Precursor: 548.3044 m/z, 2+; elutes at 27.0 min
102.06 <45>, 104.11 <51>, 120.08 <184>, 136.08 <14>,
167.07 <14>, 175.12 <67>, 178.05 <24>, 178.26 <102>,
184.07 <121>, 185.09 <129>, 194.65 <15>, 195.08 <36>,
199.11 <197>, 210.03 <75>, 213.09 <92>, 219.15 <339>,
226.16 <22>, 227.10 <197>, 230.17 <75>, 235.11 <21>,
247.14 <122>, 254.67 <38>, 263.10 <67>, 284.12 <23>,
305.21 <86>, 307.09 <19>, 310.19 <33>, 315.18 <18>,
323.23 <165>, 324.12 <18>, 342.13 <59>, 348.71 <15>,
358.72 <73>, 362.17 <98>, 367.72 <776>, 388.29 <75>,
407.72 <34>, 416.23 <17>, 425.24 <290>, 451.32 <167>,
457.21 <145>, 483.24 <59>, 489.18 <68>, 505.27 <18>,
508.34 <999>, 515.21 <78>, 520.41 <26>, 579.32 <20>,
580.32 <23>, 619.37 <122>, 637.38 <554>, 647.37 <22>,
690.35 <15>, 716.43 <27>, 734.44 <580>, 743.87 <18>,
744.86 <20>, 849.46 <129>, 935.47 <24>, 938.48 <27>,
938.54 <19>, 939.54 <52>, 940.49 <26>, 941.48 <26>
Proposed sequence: VFDPEGK(tmtpro), 0.95
Modified residues: a TMTpro tag on K7
Theoretical neutral mass: 1094.5933 Da
Precursor mass error: +0.9 ppm
Bond coverage: 5 of 6
Protein's organism: Mus musculus
Neutral mass: 1094.594 Da
Residues the ladder does not order: V1-F2
Annotation:
| m/z | ion |
|---|---|
| 451.32 | y1 +K(tmtpro) |
| 508.34 | y2 +G |
| 637.38 | y3 +E |
| 734.44 | y4 +P |
| 367.72 | y4^2+ |
| 849.46 | y5 +D |
| 425.24 | y5^2+ |
| 247.14 | b2 +VF |
| 362.17 | b3 +D |
| 619.37 | y3-H2O |
| 716.43 | y4-H2O |
| 358.72 | y4-H2O^2+ |
| 416.23 | y5-H2O^2+ |
| 219.15 | a2 |
| 185.09 | internal-DP-CO |
| 199.11 | internal-PE-CO |
| 213.09 | internal-DP |
| 227.10 | internal-PE |
| 235.11 | internal-FD-CO |
| 263.10 | internal-FD |
| 284.12 | internal-PEG |
| 324.12 | internal-DPE-H2O |
| 342.13 | internal-DPE |
| 102.06 | E immonium |
| 120.08 | F immonium |
| 305.21 | whole tag |

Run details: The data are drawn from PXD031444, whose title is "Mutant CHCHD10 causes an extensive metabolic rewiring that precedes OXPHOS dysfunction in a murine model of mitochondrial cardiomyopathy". Organism(s): Mus musculus. Recorded for this sample: material: heart. Digestion was done with trypsin. Fragment spectra were generated by HCD and measured on Orbitrap Fusion Lumos.